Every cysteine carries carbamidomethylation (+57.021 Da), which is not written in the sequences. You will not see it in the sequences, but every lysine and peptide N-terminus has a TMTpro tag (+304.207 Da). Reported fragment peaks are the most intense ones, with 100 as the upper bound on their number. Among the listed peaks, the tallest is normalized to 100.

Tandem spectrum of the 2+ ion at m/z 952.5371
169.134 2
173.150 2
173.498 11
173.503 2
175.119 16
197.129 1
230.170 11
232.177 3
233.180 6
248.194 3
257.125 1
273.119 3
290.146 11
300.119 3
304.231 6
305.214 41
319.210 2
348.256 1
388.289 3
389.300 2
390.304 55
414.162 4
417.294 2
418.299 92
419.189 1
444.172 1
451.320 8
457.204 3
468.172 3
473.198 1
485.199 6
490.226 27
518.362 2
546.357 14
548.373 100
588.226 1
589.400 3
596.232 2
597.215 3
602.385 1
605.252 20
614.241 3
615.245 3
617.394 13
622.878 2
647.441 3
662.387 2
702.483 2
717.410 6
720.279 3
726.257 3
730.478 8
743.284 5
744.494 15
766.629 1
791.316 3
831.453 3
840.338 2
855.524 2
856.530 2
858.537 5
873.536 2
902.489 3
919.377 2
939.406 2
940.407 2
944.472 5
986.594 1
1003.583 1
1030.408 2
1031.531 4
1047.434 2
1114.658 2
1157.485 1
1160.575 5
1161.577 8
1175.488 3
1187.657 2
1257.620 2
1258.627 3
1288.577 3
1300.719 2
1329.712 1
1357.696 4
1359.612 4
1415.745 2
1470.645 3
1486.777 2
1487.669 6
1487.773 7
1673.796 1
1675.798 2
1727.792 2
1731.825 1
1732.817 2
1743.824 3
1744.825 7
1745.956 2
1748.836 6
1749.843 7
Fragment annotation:
451.320  y_1+
548.373  y_2+
647.441  y_3+
744.494  y_4+
873.536  y_5+
1187.657  y_8+
1486.777  y_11+
418.299  b_1+
602.385  b_3+
717.410  b_4+
831.453  b_5+
902.489  b_6+
1031.531  b_7+
1160.575  b_8+
1257.620  b_9+
855.524  y_5-H2O+
390.304  a_1+
169.134  internal PV-CO
197.129  internal PV
300.119  internal PSD
414.162  internal PSDN
444.172  internal NAEE
485.199  internal PSDNA
614.241  internal PSDNAE
305.214  cleaved tag
Best match: IPSDNAEEPVPK
Est. probability: 99%
Chemical formula: C72[13C]14H140N16[15N]4O27; Calculated mass: 1903.0548 Da; Mass error: +2.6 ppm; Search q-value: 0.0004; Measured neutral mass: 1903.060 Da
Probably mixed in: IQALQQQADDAEDR, charge 2, m/z 952.98; its peaks: y_1+ 175.119, y_2+ 290.146, y_3+ 419.189, y_4+ 490.226, b_2+ 546.357, y_5+ 605.252, b_3+ 617.394, y_6+ 720.279, b_4+ 730.478, y_7+ 791.316, b_5+ 858.537, y_8+ 919.377, b_6+ 986.594, y_9+ 1047.434, b_7+ 1114.658, y_10+ 1175.488, y_11+ 1288.577, b_9+ 1300.719, y_12+ 1359.612, b_10+ 1415.745, y_13+ 1487.669

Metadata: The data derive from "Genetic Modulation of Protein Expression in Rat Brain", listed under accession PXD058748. Origin (species): Rattus norvegicus. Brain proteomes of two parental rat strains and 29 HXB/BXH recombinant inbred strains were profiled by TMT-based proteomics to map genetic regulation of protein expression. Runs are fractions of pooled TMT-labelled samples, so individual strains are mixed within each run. Experimental condition: material: whole brain. Digestion was done with trypsin. Data were collected with HCD fragmentation on Orbitrap Fusion.